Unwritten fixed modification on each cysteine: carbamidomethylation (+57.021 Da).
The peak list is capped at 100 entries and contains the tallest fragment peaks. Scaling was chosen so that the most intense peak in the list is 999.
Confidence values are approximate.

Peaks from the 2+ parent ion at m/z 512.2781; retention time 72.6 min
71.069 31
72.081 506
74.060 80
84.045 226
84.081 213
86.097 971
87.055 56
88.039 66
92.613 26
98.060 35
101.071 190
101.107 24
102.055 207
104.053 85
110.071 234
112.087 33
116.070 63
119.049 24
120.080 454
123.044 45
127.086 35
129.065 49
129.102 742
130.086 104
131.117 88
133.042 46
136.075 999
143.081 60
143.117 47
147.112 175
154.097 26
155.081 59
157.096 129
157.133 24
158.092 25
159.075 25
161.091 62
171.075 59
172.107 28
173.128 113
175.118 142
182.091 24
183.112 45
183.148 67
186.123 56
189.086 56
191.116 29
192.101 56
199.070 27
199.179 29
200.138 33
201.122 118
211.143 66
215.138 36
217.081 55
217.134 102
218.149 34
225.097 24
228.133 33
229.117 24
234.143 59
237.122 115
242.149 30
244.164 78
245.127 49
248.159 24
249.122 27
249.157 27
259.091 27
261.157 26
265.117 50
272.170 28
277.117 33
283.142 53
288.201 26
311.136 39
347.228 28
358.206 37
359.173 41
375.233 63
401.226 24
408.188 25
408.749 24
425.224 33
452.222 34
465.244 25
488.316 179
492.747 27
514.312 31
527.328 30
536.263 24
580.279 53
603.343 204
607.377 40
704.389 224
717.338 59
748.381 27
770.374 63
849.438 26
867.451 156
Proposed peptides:
  GVYTDLSLR 0.99
PTMs: none
Chemical formula: C45H74N12O15
Share of listed intensity explained: 54%
Backbone bonds with an ion: 7 of 8
Observed mass: 1022.542 Da
Order not fixed by the main ion series: G1-V2
Fragment annotation: 72.081 is imm. V | 74.060 is imm. T | 86.097 is imm. L/I | 88.039 is imm. D | 112.087 is imm. R-NH3 | 129.102 is a2 | 136.075 is imm. Y | 157.096 is b2 | 158.092 is y1-NH3 | 173.128 is int. LS-CO | 175.118 is y1 | 183.112 is int. LS-H2O | 189.086 is int. TD-CO | 199.070 is int. TD-H2O | 201.122 is int. LS | 217.081 is int. TD | 229.117 is int. DL | 237.122 is int. YT-CO | 265.117 is int. YT | 288.201 is y2 | 358.206 is y3-NH3 | 375.233 is y3 | 425.224 is y7-H2O^2+ | 488.316 is y4 | 603.343 is y5 | 704.389 is y6 | 849.438 is b8 | 867.451 is y7

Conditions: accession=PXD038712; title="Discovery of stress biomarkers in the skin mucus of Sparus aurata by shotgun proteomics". The sample material stems from Sparus aurata. Sample conditions: material: skin mucus; treatment: hypoxia. The enzyme used for digestion was trypsin. Instrument = Q Exactive.